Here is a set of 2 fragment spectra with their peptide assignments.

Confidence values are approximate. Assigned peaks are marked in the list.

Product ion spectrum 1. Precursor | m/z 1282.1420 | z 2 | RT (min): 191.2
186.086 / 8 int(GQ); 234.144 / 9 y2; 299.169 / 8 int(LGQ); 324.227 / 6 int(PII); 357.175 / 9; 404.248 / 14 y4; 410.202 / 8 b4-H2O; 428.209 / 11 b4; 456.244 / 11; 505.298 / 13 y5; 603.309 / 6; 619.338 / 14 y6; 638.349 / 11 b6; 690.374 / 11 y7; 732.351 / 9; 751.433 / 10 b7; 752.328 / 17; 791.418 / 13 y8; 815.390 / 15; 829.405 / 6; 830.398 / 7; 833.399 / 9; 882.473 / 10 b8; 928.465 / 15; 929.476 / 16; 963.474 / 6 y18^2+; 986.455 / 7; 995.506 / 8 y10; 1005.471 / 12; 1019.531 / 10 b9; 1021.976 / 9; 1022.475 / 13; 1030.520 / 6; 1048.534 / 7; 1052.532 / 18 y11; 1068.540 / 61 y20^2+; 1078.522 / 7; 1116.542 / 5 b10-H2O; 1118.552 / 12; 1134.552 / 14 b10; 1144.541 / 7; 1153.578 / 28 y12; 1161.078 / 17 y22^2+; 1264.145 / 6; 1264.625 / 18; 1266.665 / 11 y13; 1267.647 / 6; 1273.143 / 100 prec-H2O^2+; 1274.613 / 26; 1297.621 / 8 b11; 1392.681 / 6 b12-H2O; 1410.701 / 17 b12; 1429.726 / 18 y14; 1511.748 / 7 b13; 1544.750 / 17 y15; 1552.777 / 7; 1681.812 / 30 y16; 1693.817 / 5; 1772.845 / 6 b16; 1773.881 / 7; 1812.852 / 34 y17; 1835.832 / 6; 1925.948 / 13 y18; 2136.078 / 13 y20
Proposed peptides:
1. ELGQPIIMHDYITGGFTANTGLSK 99%
Mass error: -3.7 ppm
Bond coverage: 17 of 23

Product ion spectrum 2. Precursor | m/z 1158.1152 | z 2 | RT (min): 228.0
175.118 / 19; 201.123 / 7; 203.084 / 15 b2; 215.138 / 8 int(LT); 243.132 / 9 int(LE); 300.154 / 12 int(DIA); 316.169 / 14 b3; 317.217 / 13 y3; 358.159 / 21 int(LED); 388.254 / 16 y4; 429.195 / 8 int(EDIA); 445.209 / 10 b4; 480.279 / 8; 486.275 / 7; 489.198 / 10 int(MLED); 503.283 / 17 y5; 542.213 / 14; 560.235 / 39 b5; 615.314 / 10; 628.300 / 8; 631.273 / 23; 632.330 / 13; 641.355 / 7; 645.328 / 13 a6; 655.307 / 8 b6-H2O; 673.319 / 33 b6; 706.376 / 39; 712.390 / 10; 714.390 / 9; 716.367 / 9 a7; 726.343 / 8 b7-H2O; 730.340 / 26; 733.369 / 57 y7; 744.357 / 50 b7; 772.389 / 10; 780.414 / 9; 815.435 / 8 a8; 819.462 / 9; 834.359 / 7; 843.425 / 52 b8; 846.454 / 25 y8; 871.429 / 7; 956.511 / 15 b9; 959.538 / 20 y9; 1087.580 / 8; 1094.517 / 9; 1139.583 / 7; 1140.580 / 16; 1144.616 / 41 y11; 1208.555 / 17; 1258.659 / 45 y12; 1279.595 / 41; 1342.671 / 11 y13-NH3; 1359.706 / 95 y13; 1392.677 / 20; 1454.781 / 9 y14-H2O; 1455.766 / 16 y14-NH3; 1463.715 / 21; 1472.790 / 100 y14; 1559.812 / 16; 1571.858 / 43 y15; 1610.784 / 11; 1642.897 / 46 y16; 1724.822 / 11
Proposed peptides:
1. AMLEDIAVLTNGQLITEDAGLK 90%
Mass error: +3.0 ppm
Bond coverage: 16 of 21

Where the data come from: Protein digestion was performed with trypsin. Instrument: Q Exactive; fragmentation: HCD.